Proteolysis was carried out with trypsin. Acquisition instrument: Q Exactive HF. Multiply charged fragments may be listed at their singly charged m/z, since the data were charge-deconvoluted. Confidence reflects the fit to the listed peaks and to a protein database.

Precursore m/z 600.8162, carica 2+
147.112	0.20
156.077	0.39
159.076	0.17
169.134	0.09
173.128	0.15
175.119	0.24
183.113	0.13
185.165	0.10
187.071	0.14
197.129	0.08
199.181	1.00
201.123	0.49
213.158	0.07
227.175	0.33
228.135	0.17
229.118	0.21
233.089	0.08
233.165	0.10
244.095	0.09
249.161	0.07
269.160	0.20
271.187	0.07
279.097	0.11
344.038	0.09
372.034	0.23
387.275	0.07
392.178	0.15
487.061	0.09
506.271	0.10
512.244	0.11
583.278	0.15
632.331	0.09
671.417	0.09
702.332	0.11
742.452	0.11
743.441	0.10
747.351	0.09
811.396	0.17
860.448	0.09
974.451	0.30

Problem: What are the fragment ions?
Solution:
| m/z | ion |
|---|---|
| 199.181 | a2 |
| 156.077 | y1 |
| 227.175 | b2 |
| 974.451 | y8 |
| 269.160 | y2 |
| 811.396 | y7 |
| 583.278 | y5 |
| 392.178 | int LYD |
| 512.244 | y4 |

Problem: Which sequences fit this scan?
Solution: LLYDLADQLH, 99%

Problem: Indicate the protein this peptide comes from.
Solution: Electron transfer flavoprotein subunit alpha, mitochondrial (ETFA, P13804), residues 233 to 242.

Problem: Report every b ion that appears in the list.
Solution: b2.

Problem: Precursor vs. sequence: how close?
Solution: The calculated m/z comes out at 600.8166, for an error of -0.7 ppm.

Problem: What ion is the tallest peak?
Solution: The ion a2 gives the peak at m/z 199.181; it corresponds to the first 2 residues (LL), charge 1+, minus CO.